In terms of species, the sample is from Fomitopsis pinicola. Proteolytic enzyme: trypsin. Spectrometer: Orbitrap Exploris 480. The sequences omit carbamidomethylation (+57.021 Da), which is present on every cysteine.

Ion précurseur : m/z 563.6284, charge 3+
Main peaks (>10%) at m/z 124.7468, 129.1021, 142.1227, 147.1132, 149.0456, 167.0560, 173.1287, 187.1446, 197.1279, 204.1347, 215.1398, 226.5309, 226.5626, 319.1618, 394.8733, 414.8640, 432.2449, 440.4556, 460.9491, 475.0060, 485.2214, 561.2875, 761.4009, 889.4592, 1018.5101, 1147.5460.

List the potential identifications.
1. LTQAKEEGASIEIDGK, probability 99%

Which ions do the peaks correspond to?
  129.1021 y1-H2O
  147.1132 y1
  187.1446 a2
  197.1279 b2-H2O
  204.1347 y2
  215.1398 b2
  319.1618 y3
  432.2449 y4
  561.2875 y5
  761.4009 y7
  889.4592 y9
  1018.5101 y10
  1147.5460 y11

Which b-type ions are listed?
b2.

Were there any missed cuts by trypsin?
1 left uncut: after K5.